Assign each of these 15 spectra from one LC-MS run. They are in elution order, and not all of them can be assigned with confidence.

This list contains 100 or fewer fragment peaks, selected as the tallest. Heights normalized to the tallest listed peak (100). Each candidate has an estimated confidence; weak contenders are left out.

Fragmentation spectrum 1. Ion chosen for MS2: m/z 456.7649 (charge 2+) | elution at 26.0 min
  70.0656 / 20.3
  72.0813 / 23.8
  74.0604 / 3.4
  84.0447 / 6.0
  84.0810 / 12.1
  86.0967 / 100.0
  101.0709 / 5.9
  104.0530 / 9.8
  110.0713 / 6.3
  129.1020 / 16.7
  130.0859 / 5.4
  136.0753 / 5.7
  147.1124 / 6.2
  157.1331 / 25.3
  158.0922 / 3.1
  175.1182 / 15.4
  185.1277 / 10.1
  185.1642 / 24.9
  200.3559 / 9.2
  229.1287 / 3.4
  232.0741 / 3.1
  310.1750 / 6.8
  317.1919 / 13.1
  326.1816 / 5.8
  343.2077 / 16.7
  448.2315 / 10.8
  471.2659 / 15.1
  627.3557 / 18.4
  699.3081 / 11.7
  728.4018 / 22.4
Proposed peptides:
1) ALTGVQPAR (99%)
Calculated mass: 911.5189 Da; Matched intensity: 68%; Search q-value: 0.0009
Fragment ions: 70.07 (imm. P), 72.08 (imm. V), 74.06 (imm. T), 84.04 (imm. Q-NH3), 86.10 (imm. L/I), 101.07 (imm. Q), 157.13 (a2), 158.09 (y1-NH3), 175.12 (y1), 185.13 (b2), 229.13 (y2-NH3), 326.18 (y3-NH3), 343.21 (y3), 471.27 (y4), 627.36 (y6), 728.40 (y7)

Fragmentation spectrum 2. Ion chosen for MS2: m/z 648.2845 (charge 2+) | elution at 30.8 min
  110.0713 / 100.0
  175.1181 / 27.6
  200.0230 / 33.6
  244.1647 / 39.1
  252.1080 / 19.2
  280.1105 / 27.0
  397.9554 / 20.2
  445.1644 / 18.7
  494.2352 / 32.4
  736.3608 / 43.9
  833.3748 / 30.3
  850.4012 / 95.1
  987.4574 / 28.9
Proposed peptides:
1) C[Carbamidomethyl]FHNGEEFVR as its M+1 isotope (90%)
Calculated mass: 1293.5561 Da; Matched intensity: 82%; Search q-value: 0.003
Fragment ions: 110.07 (imm. H), 175.12 (y1), 252.11 (HN internal), 280.11 (a2), 445.16 (b3), 494.24 (y8++), 736.36 (y6), 833.37 (y7-NH3), 850.40 (y7), 987.46 (y8)

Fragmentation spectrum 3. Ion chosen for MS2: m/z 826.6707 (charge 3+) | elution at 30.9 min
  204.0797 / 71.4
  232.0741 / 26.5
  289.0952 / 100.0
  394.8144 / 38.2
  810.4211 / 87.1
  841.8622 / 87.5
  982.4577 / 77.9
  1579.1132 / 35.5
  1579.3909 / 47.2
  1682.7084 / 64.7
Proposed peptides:
1) C[Carbamidomethyl]AGYDTQPEDAC[Carbamidomethyl]QGDSGGPHVTR (60%)
2) anything else (40%)
Fragment ions: 204.08 (a2), 232.07 (b2), 289.10 (b3), 810.42 (y8), 841.86 (y16++), 982.46 (y10), 1682.71 (y16)

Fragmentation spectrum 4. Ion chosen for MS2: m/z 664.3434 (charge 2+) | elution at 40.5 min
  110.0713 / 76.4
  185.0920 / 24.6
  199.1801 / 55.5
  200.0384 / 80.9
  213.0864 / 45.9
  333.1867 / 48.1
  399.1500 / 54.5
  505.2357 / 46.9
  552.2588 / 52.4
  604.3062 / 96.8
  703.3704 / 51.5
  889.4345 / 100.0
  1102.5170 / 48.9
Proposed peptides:
1) ILPDGEVVGDSAR (90%)
Calculated mass: 1326.6779 Da; Matched intensity: 67%; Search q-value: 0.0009
Fragment ions: 185.09 (PD-CO internal), 199.18 (a2), 213.09 (PD internal), 333.19 (y3), 399.15 (PDGE internal), 505.24 (y5), 604.31 (y6), 703.37 (y7), 889.43 (y9)

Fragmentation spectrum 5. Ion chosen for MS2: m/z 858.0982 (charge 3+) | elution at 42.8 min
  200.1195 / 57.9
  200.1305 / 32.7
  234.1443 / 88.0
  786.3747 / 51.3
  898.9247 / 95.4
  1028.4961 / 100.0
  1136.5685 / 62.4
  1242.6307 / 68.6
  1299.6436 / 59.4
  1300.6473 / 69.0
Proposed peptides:
1) [Carbamidomethyl]-VREEGTGLELTGHGSSEITNTLSK (40%)
2) anything else (60%)
Fragment ions: 234.14 (y2), 786.37 (b7), 898.92 (b17++), 1028.50 (b9), 1136.57 (y11), 1242.63 (b11), 1299.64 (b12), 1300.65 (b12 isotope)

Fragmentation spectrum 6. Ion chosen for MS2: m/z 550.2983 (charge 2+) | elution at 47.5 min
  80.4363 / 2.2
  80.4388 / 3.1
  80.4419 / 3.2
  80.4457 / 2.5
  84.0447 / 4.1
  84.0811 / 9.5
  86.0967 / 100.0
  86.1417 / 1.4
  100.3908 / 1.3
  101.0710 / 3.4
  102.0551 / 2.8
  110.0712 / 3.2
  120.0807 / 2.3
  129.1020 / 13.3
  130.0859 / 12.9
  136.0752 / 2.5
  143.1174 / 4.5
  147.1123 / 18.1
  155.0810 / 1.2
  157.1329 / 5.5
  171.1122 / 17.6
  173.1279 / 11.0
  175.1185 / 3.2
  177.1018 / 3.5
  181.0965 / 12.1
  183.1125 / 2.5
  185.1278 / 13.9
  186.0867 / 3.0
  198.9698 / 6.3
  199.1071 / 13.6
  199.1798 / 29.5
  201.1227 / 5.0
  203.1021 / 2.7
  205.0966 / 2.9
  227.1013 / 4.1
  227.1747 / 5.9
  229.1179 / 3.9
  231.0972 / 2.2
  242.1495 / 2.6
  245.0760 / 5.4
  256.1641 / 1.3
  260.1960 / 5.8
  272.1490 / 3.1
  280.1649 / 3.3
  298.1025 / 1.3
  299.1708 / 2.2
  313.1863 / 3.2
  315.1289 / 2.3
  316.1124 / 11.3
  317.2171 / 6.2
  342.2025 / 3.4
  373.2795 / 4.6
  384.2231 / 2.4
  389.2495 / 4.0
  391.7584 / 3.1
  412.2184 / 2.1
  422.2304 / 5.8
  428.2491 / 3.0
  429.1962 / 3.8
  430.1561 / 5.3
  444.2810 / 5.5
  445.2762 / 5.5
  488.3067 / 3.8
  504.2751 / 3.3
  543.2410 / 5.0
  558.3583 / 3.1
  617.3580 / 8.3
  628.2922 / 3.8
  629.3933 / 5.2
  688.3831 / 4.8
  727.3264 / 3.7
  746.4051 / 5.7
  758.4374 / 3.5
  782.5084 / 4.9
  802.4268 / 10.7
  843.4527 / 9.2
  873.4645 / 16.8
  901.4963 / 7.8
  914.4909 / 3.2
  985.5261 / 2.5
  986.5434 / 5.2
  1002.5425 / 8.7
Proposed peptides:
1) PTVNAEDLLK (90%)
Calculated mass: 1098.5921 Da; Matched intensity: 64%; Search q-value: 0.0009
Fragment ions: 84.04 (imm. E-H2O), 84.08 (imm. K-NH3), 86.10 (imm. L/I), 102.06 (imm. E), 129.10 (y1-H2O), 130.09 (y1-NH3), 147.11 (y1), 171.11 (a2), 173.13 (TV-CO internal), 181.10 (b2-H2O), 183.11 (TV-H2O internal), 186.09 (NA internal), 199.11 (b2), 199.18 (LL-CO internal), 201.12 (TV internal), 227.17 (LL internal), 229.12 (DL internal), 245.08 (ED internal), 260.20 (y2), 280.16 (b3-H2O), 298.10 (AED-H2O internal), 315.13 (NAE internal), 316.11 (AED internal), 342.20 (DLL internal), 373.28 (y3), 384.22 (a4), 412.22 (b4), 429.20 (AEDL internal), 430.16 (NAED internal), 488.31 (y4), 688.38 (y6), 727.33 (b7), 802.43 (y7), 901.50 (y8), 985.53 (y9-NH3), 1002.54 (y9)

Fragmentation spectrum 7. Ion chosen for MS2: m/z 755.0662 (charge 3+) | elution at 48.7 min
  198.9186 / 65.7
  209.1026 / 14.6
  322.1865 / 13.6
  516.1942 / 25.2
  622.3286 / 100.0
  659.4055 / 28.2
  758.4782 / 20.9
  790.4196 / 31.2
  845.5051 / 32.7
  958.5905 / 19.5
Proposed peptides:
1) AHLTAQPAPSSEDLSVATQIVK (90%)
Calculated mass: 2262.1856 Da; Matched intensity: 81%; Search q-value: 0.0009
Fragment ions: 209.10 (b2), 322.19 (b3), 516.19 (PSSED internal), 622.33 (b6), 659.41 (y6), 758.48 (y7), 790.42 (b8), 845.51 (y8), 958.59 (y9)

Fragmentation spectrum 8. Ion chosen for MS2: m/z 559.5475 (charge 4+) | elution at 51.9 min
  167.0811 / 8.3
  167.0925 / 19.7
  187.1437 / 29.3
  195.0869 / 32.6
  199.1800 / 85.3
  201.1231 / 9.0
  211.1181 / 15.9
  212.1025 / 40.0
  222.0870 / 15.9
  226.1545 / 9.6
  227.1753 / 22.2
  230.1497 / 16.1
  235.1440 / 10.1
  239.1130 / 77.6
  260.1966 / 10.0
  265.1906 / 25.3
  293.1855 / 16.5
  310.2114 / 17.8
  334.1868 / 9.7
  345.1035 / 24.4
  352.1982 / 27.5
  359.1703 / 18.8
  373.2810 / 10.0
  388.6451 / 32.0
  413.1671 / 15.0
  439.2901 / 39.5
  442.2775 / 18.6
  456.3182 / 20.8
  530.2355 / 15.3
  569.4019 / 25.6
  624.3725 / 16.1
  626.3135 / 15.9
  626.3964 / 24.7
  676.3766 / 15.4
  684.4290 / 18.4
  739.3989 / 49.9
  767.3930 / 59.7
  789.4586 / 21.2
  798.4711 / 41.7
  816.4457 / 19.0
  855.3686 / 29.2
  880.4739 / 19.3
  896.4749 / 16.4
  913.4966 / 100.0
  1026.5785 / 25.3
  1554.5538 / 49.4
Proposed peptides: unknown

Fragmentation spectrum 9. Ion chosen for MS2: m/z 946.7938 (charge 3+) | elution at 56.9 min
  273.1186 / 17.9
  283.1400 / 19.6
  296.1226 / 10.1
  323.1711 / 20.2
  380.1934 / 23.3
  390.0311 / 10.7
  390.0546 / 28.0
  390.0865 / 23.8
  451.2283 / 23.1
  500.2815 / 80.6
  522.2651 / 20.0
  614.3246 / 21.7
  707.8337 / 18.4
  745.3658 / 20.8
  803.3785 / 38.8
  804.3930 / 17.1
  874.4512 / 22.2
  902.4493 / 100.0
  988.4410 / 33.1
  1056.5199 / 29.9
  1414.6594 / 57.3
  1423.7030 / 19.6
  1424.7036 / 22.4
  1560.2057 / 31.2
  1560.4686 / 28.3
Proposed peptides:
1) SLFFNHGVPGPAGAAPSELDQMNPGQAK as its M+1 isotope (90%)
Calculated mass: 2836.3603 Da; Matched intensity: 77%; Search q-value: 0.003
Fragment ions: 283.14 (PGQ internal), 323.17 (PGPA internal), 380.19 (PGPAG internal), 451.23 (PGPAGA internal), 500.28 (y5), 614.32 (y6), 707.83 (y13++), 745.37 (y7), 803.38 (b7), 804.39 (b17++), 874.45 (a8), 902.45 (b8), 988.44 (y9), 1056.52 (b10), 1414.66 (y13), 1423.70 (b15), 1424.70 (b15 isotope)

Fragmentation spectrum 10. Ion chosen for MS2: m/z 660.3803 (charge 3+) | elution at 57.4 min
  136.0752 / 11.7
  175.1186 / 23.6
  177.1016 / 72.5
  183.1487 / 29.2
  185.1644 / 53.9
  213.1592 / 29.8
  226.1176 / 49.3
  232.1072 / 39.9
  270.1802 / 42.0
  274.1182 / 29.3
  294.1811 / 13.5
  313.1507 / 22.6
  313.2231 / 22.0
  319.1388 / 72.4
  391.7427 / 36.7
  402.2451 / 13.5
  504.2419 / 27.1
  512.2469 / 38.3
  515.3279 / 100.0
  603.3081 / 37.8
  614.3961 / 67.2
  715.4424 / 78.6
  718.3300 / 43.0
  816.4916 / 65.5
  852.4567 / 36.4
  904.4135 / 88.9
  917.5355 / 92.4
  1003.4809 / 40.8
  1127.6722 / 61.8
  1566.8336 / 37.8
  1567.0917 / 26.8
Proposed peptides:
1) VLGAPQSQAPLTTTVINIR (99%)
Calculated mass: 1978.1211 Da; Matched intensity: 55%; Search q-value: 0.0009
Fragment ions: 175.12 (y1), 185.16 (a2), 213.16 (b2), 226.12 (PQ internal), 270.18 (b3), 313.15 (PQS internal), 402.25 (y3), 512.25 (PQSQA internal), 515.33 (y4), 614.40 (y5), 715.44 (y6), 816.49 (y7), 852.46 (b9), 917.54 (y8), 1127.67 (y10)

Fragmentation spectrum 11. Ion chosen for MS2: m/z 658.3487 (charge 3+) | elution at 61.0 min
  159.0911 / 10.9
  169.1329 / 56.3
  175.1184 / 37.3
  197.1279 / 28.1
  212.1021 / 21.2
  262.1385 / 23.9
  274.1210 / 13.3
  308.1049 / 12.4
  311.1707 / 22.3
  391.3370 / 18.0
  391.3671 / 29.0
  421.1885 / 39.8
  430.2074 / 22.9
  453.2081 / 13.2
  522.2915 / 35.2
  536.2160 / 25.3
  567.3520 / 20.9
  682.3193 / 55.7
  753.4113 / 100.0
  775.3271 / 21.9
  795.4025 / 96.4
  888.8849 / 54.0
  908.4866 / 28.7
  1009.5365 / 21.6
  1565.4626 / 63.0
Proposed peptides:
1) KPVELGEPNTLIC[Carbamidomethyl]FIDK (99%)
Calculated mass: 1972.0339 Da; Matched intensity: 66%; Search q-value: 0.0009
Fragment ions: 169.13 (PV-CO internal), 197.13 (PV internal), 212.10 (PN internal), 262.14 (y2), 274.12 (IC[Carbamidomethyl] internal), 308.10 (C[Carbamidomethyl]F internal), 421.19 (IC[Carbamidomethyl]F internal), 522.29 (y4), 536.22 (C[Carbamidomethyl]FID internal), 567.35 (b5), 682.32 (y5), 753.41 (b7), 795.40 (y6), 908.49 (y7), 1009.54 (y8)

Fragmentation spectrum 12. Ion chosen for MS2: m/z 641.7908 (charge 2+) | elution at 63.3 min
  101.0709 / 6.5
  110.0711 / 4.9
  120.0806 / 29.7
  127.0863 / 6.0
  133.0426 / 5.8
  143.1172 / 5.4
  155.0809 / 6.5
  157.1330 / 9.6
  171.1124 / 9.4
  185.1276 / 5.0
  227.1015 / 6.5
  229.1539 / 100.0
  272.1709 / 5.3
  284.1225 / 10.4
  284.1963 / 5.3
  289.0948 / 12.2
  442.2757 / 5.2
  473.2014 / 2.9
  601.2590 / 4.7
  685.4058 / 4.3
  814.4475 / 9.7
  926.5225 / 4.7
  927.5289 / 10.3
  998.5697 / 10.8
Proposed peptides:
1) GPEYTAC[Carbamidomethyl]QFPL (50%)
2) anything else (50%)
Fragment ions: 101.07 (imm. Q), 120.08 (imm. F), 127.09 (a2), 133.04 (imm. C(cam)), 155.08 (b2), 227.10 (PE internal), 229.15 (y2), 284.12 (b3), 289.09 (C[Carbamidomethyl]Q internal), 601.26 (b6-H2O)

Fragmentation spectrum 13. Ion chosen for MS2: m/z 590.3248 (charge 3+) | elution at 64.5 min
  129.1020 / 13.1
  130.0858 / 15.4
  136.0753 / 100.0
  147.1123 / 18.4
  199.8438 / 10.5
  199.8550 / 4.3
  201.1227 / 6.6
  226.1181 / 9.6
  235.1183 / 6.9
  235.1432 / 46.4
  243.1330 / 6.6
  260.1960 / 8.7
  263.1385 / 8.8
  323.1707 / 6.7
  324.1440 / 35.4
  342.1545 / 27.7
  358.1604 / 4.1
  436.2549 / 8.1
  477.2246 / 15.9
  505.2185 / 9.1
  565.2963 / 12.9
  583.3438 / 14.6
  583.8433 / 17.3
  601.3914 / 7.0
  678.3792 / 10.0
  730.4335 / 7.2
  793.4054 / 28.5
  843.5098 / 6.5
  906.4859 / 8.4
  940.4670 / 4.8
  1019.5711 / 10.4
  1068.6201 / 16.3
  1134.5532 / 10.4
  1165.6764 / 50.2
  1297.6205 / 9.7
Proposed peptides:
1) VYGFHPPQIEIDLLK (99%)
Calculated mass: 1767.9560 Da; Matched intensity: 75%; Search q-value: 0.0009
Fragment ions: 129.10 (y1-H2O), 130.09 (y1-NH3), 136.08 (imm. Y), 147.11 (y1), 226.12 (PQ internal), 235.12 (HP internal), 235.14 (a2), 243.13 (IE internal), 260.20 (y2), 263.14 (b2), 323.17 (PPQ internal), 342.15 (GFH internal), 358.16 (EID internal), 436.25 (PPQI internal), 505.22 (YGFH internal), 565.30 (PPQIE internal), 583.34 (y10++), 583.84 (y10++ isotope), 601.39 (y5), 678.38 (PPQIEI internal), 730.43 (y6), 843.51 (y7), 1068.62 (y9), 1165.68 (y10)

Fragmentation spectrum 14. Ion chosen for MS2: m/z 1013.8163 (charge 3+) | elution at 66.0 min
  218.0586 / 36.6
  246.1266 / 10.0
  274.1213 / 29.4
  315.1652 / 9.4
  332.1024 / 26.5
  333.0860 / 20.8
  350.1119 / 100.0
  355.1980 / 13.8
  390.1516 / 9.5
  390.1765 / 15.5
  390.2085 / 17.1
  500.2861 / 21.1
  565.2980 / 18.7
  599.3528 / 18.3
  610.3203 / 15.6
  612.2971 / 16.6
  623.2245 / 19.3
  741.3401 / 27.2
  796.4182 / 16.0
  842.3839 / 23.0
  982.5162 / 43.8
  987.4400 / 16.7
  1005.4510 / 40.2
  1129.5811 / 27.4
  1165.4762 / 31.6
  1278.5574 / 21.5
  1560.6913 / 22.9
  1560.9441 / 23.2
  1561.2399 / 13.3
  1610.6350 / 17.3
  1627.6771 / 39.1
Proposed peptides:
1) VSVQLEASPAFLAVPEKEQETYC[Carbamidomethyl]IC[Carbamidomethyl]GN (60%)
2) anything else (40%)
Fragment ions: 315.17 (SVQ internal), 332.10 (y3-H2O), 333.09 (y3-NH3), 350.11 (y3), 355.20 (PEK internal), 500.29 (PAFLA internal), 599.35 (PAFLAV internal), 612.30 (PEKEQ internal), 623.22 (y5), 741.34 (PEKEQE internal), 796.42 (b8-H2O), 982.52 (b10), 1129.58 (b11), 1610.64 (y13-NH3), 1627.68 (y13)

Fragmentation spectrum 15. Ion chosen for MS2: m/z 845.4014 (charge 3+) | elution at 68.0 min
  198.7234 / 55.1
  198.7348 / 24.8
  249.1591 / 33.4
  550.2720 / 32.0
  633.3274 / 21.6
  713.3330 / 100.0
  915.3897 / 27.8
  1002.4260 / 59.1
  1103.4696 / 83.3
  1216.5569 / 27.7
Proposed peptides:
1) IYQEVIDLGGETITSSDYFGNGR (90%)
Calculated mass: 2533.1973 Da; Matched intensity: 83%; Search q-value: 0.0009
Fragment ions: 249.16 (a2), 550.27 (y5), 633.33 (b5), 713.33 (y6), 915.39 (y8), 1002.43 (y9), 1103.47 (y10), 1216.56 (y11)

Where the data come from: The sample originates from Bos taurus. Recorded for this sample: strain: TBL20 (BL20 infected with Theileria annulata Hissar); material: extracellular vesicles from culture supernatant; treatment: Theileria annulata infection; time: 12 hours conditioning; medium: RPMI with 20% EV-depleted fetal calf serum; extract: ultracentrifugation EV pellet, tryptic digest. The proteins underwent trypsin digestion. Spectra from Q Exactive.